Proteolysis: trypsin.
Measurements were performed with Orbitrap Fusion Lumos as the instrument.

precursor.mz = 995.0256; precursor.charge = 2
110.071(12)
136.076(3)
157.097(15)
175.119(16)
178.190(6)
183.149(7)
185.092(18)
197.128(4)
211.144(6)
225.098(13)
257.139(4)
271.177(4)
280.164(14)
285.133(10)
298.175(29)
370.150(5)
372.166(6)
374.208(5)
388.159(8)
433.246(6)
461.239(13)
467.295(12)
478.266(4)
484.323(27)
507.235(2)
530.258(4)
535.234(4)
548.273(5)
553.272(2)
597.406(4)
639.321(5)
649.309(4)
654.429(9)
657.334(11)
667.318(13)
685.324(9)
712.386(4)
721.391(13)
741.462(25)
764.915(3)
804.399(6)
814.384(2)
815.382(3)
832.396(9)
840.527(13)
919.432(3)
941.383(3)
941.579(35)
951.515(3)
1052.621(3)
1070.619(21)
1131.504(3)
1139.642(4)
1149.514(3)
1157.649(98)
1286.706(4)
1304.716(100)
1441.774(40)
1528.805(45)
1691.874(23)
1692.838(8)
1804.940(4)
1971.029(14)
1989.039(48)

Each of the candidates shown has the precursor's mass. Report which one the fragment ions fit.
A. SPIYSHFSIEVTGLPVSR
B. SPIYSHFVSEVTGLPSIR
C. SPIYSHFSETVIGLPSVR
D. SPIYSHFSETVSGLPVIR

SPIYSHFSETVSGLPVIR, listed as D. Looking at matched b and y ions, we get 18 for A, 16 for B, 22 for C and 25 for D.

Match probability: 0.99
What each peak is: y1+ = 175.12, y4+ = 484.32, y5+ = 597.41, y6+ = 654.43, y7+ = 741.46, y8+ = 840.53, y9+ = 941.58, y10+ = 1070.62, y11+ = 1157.65, y12+ = 1304.72, y13+ = 1441.77, y13++ = 721.39, y14+ = 1528.81, y14++ = 764.92, y15+ = 1691.87, y16+ = 1804.94, y17++ = 951.52, b2+ = 185.09, b3+ = 298.18, b4+ = 461.24, b5+ = 548.27, b6+ = 685.32, b7+ = 832.40, b8+ = 919.43, b10+ = 1149.51, y2-NH3+ = 271.18, y4-NH3+ = 467.30, y10-H2O+ = 1052.62, y11-H2O+ = 1139.64, y12-H2O+ = 1286.71, y13-H2O++ = 712.39, b3-H2O+ = 280.16, b5-H2O+ = 530.26, b6-H2O+ = 667.32, b7-H2O+ = 814.38, b10-H2O+ = 1131.50, a2+ = 157.10, a4+ = 433.25, a6+ = 657.33, a7+ = 804.40, precursor+ = 1989.04, internal PI-CO = 183.15, internal PV = 197.13, internal PI = 211.14, internal SH = 225.10, internal HF-CO = 257.14, internal HF = 285.13, internal YSH-H2O = 370.15, internal SHF = 372.17, internal PIY = 374.21, internal YSH = 388.16, imm H = 110.07, imm Y = 136.08